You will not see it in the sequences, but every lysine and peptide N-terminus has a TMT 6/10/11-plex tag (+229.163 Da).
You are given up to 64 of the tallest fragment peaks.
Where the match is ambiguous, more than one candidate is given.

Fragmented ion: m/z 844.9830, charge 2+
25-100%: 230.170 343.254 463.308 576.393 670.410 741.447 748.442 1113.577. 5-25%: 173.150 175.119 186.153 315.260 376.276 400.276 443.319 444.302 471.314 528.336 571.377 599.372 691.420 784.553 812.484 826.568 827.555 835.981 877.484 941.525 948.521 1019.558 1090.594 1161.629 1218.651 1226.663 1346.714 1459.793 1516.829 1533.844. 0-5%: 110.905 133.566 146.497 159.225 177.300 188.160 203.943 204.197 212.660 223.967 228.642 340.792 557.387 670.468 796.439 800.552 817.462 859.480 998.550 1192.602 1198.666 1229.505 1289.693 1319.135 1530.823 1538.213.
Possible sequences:
1. LGAGAAAAEGDLSK, 99%
PTMs: only the fixed ones; Molecular formula: C67[13C]8H127N17[15N]2O24; Calculated monoisotopic mass: 1687.9510 Da; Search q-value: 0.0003; Order taken from the database: none
Annotation:
230.170  intact tag
315.260  a1
343.254  b1
376.276  y1
400.276  b2
443.319  a3
463.308  y2
471.314  b3
528.336  b4
571.377  a5
576.393  y3
599.372  b5
670.410  b6
691.420  y4
741.447  b7
748.442  y5
812.484  b8
835.981  precursor-H2O 2+
859.480  y6-H2O
877.484  y6
941.525  b9
948.521  y7
998.550  b10
1019.558  y8
1090.594  y9
1113.577  b11
1161.629  y10
1198.666  a12
1218.651  y11
1226.663  b12
1289.693  y12
1346.714  y13

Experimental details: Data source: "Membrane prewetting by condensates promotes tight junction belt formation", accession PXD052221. Sample organism: Canis lupus familiaris. Protease for the digest: trypsin. Spectra were acquired on Orbitrap Fusion Lumos.